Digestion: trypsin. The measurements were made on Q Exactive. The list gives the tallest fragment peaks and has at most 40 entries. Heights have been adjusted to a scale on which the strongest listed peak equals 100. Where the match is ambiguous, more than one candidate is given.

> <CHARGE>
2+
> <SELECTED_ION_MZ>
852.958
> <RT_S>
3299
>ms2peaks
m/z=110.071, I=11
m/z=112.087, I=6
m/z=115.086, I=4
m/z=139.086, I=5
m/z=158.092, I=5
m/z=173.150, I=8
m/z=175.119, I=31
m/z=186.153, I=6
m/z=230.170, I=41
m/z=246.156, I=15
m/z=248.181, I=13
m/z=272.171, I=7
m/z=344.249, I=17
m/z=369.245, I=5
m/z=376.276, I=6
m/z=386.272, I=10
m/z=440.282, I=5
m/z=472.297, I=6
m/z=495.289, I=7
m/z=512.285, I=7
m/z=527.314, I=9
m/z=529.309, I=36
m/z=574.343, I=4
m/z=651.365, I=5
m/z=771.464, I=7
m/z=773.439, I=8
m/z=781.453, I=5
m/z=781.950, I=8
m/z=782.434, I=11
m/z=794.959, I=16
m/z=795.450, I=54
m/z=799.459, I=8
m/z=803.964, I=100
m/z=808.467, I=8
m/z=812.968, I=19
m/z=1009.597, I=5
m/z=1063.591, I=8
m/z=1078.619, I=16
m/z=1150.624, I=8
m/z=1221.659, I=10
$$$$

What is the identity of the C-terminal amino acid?
Arginine (R)

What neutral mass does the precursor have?
First m/z − 1.00728, then × 2: 1703.901 Da.

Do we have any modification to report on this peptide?
Yes, list a TMT 6/10/11-plex tag on the N-terminus and phosphorylation on S9.

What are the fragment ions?
175.119,y1
529.309,y5
386.272,b1
799.459,b6
1009.597,b8
158.092,y1-NH3
512.285,y5-NH3
808.467,y8-H3PO4
1063.591,y11-H3PO4
1150.624,y12-H3PO4
1221.659,y13-H3PO4
440.282,b2-NH3
527.314,b3-NH3
781.453,b6-H2O
782.434,b6-NH3
1078.619,b9-H3PO4
771.464,a6
803.964,parent-H3PO4++
112.087,imm(R-NH3)
230.170,tag ion

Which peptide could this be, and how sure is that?
1) [+229.1629]-RASPGTPLS[+79.9663]PGSLR	0.90

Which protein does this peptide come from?
Solute carrier organic anion transporter family member 4A1 (SLCO4A1, Q96BD0), residues 32 to 45.